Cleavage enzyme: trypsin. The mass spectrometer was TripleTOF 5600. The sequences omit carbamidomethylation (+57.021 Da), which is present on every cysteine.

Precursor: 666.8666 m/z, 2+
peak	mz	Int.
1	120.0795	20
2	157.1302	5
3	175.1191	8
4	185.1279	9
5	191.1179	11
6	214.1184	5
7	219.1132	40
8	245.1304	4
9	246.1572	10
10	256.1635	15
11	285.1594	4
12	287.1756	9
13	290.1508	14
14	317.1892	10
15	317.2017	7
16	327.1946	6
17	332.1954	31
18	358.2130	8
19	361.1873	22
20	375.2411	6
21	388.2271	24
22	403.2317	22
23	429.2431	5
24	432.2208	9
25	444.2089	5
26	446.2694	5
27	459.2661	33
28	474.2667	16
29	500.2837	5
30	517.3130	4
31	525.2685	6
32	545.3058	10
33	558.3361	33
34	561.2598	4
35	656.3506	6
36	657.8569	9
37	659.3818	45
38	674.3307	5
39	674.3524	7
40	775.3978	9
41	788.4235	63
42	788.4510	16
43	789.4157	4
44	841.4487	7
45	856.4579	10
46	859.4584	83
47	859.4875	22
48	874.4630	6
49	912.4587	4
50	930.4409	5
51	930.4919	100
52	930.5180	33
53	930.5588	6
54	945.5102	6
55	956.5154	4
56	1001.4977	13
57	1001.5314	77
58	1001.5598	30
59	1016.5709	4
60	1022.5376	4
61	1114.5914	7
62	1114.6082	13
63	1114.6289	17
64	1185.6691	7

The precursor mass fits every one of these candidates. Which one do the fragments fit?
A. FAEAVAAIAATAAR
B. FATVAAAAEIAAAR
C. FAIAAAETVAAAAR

C; FAIAAAETVAAAAR. Matches (b and y ions) = 6 for A, 8 for B and 22 for C.

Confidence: 0.99
Matched peaks: {"y1 +R": 175.1191, "y2 +A": 246.1572, "y3 +A": 317.1892, "y4 +A": 388.2271, "y5 +A": 459.2661, "y6 +V": 558.3361, "y7 +T": 659.3818, "y8 +E": 788.4235, "y9 +A": 859.4584, "y10 +A": 930.4919, "y11 +A": 1001.5314, "y12 +I": 1114.6289, "y13 +A": 1185.6691, "b2 +FA": 219.1132, "b3 +I": 332.1954, "b4 +A": 403.2317, "b5 +A": 474.2667, "b6 +A": 545.3058, "b7 +E": 674.3524, "b8 +T": 775.3978, "b9 +V": 874.4630, "b10 +A": 945.5102, "y9-H2O": 841.4487, "b7-H2O": 656.3506, "b9-H2O": 856.4579, "a2": 191.1179, "a4": 375.2411, "a6": 517.3130, "precursor-H2O²⁺": 657.8569, "internal AI": 185.1279, "internal AAA": 214.1184, "internal AIA": 256.1635, "immonium F": 120.0795}